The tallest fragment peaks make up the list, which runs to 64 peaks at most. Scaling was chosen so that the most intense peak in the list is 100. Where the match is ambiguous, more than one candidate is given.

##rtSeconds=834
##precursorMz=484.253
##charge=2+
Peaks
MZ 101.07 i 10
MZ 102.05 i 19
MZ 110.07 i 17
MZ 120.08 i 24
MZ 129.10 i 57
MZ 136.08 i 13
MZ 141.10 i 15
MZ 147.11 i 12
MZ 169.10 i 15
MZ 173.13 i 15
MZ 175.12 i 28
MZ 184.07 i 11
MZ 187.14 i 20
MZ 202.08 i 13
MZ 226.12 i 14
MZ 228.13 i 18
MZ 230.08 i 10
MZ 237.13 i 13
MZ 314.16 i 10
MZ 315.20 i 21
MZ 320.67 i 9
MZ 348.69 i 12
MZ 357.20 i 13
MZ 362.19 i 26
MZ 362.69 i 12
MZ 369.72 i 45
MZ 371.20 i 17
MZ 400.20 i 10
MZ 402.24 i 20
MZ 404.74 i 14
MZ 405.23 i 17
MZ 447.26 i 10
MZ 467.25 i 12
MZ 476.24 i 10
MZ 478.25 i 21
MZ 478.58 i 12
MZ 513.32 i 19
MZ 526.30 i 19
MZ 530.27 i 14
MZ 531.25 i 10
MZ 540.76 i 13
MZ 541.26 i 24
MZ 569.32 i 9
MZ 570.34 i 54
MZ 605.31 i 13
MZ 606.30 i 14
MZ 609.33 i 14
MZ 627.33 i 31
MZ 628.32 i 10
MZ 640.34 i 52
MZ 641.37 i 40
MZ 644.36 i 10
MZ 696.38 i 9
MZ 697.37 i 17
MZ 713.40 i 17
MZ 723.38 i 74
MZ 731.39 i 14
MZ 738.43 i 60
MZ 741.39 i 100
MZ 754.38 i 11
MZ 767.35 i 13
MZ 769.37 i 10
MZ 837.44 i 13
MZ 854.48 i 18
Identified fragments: 175.12 = y1 +R, 513.32 = y5, 570.34 = y6 +G, 641.37 = y7 +A, 738.43 = y8 +P, 369.72 = y8²⁺, 230.08 = b2 +ND, 202.08 = a2, 226.12 = int(PAG)
Proposed peptides:
* NDPAGPLGAR (prob. 0.99)
Modifications: none
Elemental formula: C40H66N14O14
Explained intensity: 21%
Organism: Akkermansia muciniphila
Residues whose order the peaks leave open: N1-D2, P6-A9

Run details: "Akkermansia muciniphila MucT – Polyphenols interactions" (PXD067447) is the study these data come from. The biological material was derived from Akkermansia muciniphila ATCC BAA-835. Sample conditions: strain: MucT (ATCC BAA-835); material: cells; medium: basal medium; treatment: vehicle control; time: 12 h. Protease used: trypsin. Run on Orbitrap Exploris 480, fragmented with HCD.